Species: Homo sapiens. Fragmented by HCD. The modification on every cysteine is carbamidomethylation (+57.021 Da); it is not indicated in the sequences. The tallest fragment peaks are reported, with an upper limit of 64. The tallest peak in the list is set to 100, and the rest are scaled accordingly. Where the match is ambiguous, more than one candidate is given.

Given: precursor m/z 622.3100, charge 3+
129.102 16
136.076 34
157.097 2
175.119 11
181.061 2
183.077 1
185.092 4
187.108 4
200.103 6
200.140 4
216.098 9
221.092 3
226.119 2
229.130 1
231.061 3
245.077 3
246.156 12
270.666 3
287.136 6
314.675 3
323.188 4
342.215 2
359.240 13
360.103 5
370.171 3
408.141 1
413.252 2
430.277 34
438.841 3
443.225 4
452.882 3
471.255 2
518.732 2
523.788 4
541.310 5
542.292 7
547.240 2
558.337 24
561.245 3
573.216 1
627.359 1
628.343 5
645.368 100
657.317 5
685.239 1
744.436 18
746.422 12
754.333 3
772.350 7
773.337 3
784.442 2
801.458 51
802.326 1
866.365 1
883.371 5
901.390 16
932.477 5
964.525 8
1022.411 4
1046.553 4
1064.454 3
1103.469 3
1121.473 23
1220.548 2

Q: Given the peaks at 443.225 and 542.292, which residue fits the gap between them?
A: The difference is 99.067, which corresponds to valine (V), residue mass 99.068.

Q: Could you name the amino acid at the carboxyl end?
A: Arginine (R)

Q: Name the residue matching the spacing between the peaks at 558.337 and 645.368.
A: The observed gap, 87.031, agrees with the residue mass of serine (S), 87.032.

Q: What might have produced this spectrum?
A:
1. AKQDVDDEYGVSQALAR, very likely

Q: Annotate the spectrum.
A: 645.368 y_6, 801.458 y_8, 136.076 immonium Y, 430.277 y_4, 558.337 y_5, 1121.473 b_10, 744.436 y_7, 129.102 int(GV-CO), 901.390 b_8, 359.240 y_3, 246.156 y_2, 175.119 y_1, 216.098 int(SQ), 964.525 y_9, 542.292 b_5, 772.350 b_7, 287.136 int(SQA), 200.103 int(QA), 628.343 y_6-NH3, 541.310 y_5-NH3, 360.103 int(DDE), 657.317 b_6, 187.108 int(VS), 200.140 b_2, 443.225 b_4, 323.188 y_6 2+, 314.675 y_6-NH3 2+, 231.061 int(DD), 1064.454 b_9, 221.092 int(YG), 245.077 int(DE), 561.245 b_10 2+, 1103.469 b_10-H2O, 754.333 b_7-H2O, 413.252 y_4-NH3, 157.097 int(GV), 1220.548 b_11, 342.215 y_3-NH3, 471.255 int(KQDV), 627.359 y_6-H2O, 408.141 int(DEY), 229.130 y_2-NH3

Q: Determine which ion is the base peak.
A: That peak, m/z 645.368, is y_6: the last 6 residues (SQALAR), charge 1+.